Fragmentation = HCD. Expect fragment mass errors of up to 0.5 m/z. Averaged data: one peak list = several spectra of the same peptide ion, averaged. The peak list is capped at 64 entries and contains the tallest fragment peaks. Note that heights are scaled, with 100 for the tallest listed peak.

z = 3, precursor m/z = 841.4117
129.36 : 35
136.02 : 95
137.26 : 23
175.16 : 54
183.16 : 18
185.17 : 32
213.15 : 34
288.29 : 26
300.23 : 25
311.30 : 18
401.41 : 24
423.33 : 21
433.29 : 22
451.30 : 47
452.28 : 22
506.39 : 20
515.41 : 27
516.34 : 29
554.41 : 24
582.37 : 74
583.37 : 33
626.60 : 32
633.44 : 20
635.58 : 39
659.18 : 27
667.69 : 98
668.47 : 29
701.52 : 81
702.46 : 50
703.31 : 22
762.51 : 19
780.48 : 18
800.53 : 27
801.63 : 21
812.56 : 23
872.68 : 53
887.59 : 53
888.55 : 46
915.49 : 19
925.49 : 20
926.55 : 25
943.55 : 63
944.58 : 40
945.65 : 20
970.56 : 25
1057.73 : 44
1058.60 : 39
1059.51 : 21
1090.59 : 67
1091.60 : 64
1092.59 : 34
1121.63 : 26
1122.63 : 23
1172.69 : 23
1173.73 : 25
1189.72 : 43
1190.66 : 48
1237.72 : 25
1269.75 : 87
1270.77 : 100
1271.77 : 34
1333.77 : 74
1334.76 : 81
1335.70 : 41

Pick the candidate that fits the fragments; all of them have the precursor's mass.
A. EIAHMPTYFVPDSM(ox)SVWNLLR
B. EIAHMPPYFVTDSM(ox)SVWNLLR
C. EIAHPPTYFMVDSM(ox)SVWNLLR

The answer is EIAHMPTYFVPDSM(ox)SVWNLLR, option A. b and y ions matched in the spectrum: 17 for A, 11 for B and 12 for C.

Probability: 99%
Identified fragments: 136.02 is Y immonium; 175.16 is y1; 288.29 is y2; 401.41 is y3; 423.33 is a4; 433.29 is b4-H2O; 451.30 is b4; 515.41 is y4; 554.41 is a5; 582.37 is b5; 583.37 is b5 M+1; 667.69 is y11²⁺; 701.52 is y5; 762.51 is b7-H2O; 780.48 is b7; 800.53 is y6; 887.59 is y7; 915.49 is a8; 925.49 is b8-H2O; 943.55 is b8; 944.58 is b8 M+1; 1090.59 is b9; 1121.63 is y9; 1122.63 is y9 M+1; 1189.72 is b10; 1333.77 is y11